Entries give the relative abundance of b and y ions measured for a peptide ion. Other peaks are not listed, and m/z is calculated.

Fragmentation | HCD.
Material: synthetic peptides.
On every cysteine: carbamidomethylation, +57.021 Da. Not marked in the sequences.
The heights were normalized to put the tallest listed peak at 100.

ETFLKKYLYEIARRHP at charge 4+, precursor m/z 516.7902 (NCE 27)
439.751,1 = y7++
439.907,1 = y10+++
482.605,1 = y11+++
512.297,100 = b8++
521.283,8 = y8++
525.304,4 = y12+++
562.998,3 = y13+++
577.825,5 = y9++
612.021,11 = y14+++
645.704,4 = y15+++
650.363,2 = b15+++
659.357,5 = y10++
723.404,1 = y11++

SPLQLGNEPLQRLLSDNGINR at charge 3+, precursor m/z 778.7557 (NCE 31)
175.119,6 = y1
185.092,30 = b2
289.162,1 = y2
298.176,23 = b3
426.235,35 = b4
459.267,21 = y4
539.319,14 = b5
573.310,25 = y5
579.323,3 = y10++
596.340,2 = b6
643.352,1 = y11++
667.365,2 = b12++
688.337,1 = y6
748.421,39 = y13++
775.369,8 = y7
812.942,8 = y14++
839.426,3 = b8
869.963,11 = y15++
888.453,3 = y8
898.474,100 = y16++
955.016,73 = y17++
1001.537,5 = y9
1019.045,38 = y18++
1075.587,18 = y19++

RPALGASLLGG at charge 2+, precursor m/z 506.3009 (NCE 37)
133.061,19 = y2
246.145,11 = y3
283.674,1 = b6++
325.198,1 = b3
327.190,5 = b7++
438.282,5 = b4
495.304,4 = b5
566.341,9 = b6
653.373,66 = b7
766.457,100 = b8
879.541,11 = b9

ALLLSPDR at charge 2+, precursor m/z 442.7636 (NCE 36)
175.119,56 = y1
185.128,66 = b2
290.146,4 = y2
298.213,12 = b3
387.199,27 = y3
474.231,85 = y4
587.315,100 = y5
700.399,81 = y6

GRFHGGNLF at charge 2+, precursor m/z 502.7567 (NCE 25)
166.086,18 = y1
214.130,2 = b2
279.170,9 = y2
306.654,2 = b6++
361.198,2 = b3
363.675,86 = b7++
420.217,100 = b8++
498.257,16 = b4
507.256,2 = y5
555.279,4 = b5
612.300,4 = b6
644.315,2 = y6
726.343,30 = b7
791.383,1 = y7
839.427,10 = b8

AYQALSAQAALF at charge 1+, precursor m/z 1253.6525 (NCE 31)
235.108,10 = b2
363.166,87 = b3
434.203,100 = b4
547.287,48 = b5
634.320,26 = b6
705.357,22 = b7
833.415,15 = b8
904.452,51 = b9
975.489,20 = b10

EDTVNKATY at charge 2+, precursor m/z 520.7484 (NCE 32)
182.081,100 = y1
245.077,27 = b2
283.129,37 = y2
346.124,12 = b3
398.714,5 = y7++
482.261,23 = y4
596.304,69 = y5
687.331,4 = b6
695.372,21 = y6
758.368,14 = b7
796.420,16 = y7
859.416,10 = b8
911.447,3 = y8

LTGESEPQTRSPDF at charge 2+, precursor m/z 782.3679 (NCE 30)
166.086,6 = y1
215.139,14 = b2
378.166,12 = y3
401.203,6 = b4
465.198,4 = y4
474.233,12 = y8++
488.235,3 = b5
593.789,3 = b11++
617.278,6 = b6
621.299,7 = y5
722.347,10 = y6
850.405,4 = y7
947.458,100 = y8
1076.501,11 = y9
1099.538,4 = b10
1163.533,20 = y10
1186.570,7 = b11
1349.597,17 = y12

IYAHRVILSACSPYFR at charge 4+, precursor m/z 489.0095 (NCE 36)
175.119,26 = y1
277.155,15 = b2
291.655,26 = y4++
321.180,6 = b5++
322.187,26 = y2
370.714,19 = b6++
427.256,28 = b7++
483.798,17 = b8++
485.251,49 = y3
527.314,16 = b9++
562.832,3 = b10++
582.303,100 = y4
641.352,6 = b5
669.336,23 = y5
740.420,14 = b6
853.504,12 = b7
966.588,6 = b8
1053.620,5 = b9
1124.657,3 = b10

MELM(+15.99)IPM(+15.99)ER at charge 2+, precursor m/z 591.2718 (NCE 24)
175.119,2 = y1
261.090,42 = b2
304.162,1 = y2
374.174,15 = b3
404.688,2 = y6++
451.197,2 = y3
461.230,50 = y7++
521.210,33 = b4
525.752,6 = y8++
548.250,100 = y4
634.294,21 = b5
661.334,35 = y5
808.369,30 = y6
921.453,30 = y7
1050.496,6 = y8

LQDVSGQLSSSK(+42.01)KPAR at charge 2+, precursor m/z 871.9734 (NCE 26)
242.150,15 = b2
343.209,84 = y3
357.177,57 = b3
471.304,10 = y4
644.354,12 = y12++
693.889,58 = y13++
751.402,73 = y14++
815.473,43 = y7
841.441,15 = b8
902.505,62 = y8
928.473,9 = b9
1015.589,51 = y9
1143.648,10 = y10
1200.670,45 = y11
1287.702,100 = y12
1386.770,14 = y13
1400.738,14 = b13
1501.797,41 = y14

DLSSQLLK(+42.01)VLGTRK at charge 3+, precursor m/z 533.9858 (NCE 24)
229.118,9 = b2
316.150,2 = b3
461.283,1 = y4
478.816,1 = y8++
535.358,3 = y9++
599.388,4 = y10++
642.904,16 = y11++
673.436,1 = y6
686.420,100 = y12++

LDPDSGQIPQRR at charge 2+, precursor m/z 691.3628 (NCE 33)
175.119,4 = y1
471.267,39 = y8++
556.331,2 = y4
577.307,100 = y10++
713.310,1 = b7